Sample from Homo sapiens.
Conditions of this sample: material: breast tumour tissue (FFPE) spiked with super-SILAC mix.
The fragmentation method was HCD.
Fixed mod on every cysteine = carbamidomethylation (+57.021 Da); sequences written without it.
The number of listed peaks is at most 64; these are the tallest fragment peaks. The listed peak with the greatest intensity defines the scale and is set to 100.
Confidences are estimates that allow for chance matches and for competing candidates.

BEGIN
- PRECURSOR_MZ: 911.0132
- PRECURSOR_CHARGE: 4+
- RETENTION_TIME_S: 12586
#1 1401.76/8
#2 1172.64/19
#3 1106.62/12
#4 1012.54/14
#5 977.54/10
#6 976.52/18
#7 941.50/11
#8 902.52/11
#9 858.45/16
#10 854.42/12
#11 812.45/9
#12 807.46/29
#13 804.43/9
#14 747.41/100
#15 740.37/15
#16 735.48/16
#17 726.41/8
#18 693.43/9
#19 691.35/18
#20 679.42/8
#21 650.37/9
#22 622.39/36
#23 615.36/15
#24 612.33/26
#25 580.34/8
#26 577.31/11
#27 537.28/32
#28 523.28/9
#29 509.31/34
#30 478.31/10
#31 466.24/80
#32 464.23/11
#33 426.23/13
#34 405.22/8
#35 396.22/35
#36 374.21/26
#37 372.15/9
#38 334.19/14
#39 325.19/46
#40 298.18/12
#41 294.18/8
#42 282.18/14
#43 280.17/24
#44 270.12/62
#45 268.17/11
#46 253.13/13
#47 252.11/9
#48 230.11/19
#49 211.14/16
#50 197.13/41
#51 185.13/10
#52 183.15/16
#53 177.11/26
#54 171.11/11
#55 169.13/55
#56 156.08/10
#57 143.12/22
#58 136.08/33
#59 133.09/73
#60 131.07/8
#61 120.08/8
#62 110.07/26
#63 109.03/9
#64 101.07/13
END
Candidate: AVPVQALLLNQELLLNPTHQIYPVTQPLAPVHN [probable, 90%]
Molecular formula: C168H270N44O46
Intensity explained: 59%
Protein: Beta-casein (CSN2, P05814)
Species: Homo sapiens
Precursor neutral mass: 3640.024 Da
Stretches of unproven order: A1-V2, V4-L7, L8-Y22, P23-V24, T25-Q26, P30-V31, H32-N33
Peak annotations: Imm-Q = 101.07 | Imm-H = 110.07 | Imm-Y = 136.08 | a2 = 143.12 | b2 = 171.11 | y2-H2O = 252.11 | b3 = 268.17 | y2 = 270.12 | int PVT-H2O = 280.17 | int PLA = 282.18 | int PVT = 298.18 | int PVQ = 325.19 | int PVH = 334.19 | y7 2+ = 374.21 | int PVQA = 396.22 | int APVH = 405.22 | int PTHQ = 464.23 | y4 = 466.24 | int PLAPV = 478.31 | int PVQAL = 509.31 | y5 = 537.28 | int PTHQI = 577.31 | int PLAPVH = 615.36 | int PVQALL = 622.39 | y6 = 650.37 | b7 = 679.42 | int PTHQIY = 740.37 | y7 = 747.41 | y8-NH3 = 858.45 | y9 = 976.52 | y11 = 1172.64